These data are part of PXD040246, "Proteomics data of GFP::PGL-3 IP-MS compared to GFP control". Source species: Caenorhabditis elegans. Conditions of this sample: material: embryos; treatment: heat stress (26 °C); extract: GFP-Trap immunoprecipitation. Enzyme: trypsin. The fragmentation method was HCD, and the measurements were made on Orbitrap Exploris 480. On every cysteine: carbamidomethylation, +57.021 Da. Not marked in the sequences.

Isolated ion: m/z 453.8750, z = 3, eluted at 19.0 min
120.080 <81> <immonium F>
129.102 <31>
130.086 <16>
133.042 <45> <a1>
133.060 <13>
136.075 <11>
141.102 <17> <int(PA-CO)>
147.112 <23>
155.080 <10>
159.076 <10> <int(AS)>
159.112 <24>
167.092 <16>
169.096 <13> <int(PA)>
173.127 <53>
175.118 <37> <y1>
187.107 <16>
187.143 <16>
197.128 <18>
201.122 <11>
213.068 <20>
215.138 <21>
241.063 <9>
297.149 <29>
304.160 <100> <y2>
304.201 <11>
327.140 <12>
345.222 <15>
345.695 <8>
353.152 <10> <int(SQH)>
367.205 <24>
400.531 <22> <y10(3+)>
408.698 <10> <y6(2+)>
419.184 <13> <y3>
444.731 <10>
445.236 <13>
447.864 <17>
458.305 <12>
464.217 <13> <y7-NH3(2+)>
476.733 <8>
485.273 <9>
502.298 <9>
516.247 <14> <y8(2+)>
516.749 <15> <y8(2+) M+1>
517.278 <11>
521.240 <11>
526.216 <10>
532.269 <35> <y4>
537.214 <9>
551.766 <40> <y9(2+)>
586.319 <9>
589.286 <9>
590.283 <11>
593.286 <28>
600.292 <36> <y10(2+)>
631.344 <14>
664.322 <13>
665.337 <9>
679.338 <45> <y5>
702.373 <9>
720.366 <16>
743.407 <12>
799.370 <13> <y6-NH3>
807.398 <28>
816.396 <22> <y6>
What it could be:
* CPASQHFIDER - almost certain
Mods: only the fixed ones; Formula: C57H86N18O19S; Explained intensity: 46%; Bonds covered: 9 of 10; Residues whose order the peaks leave open: S4-Q5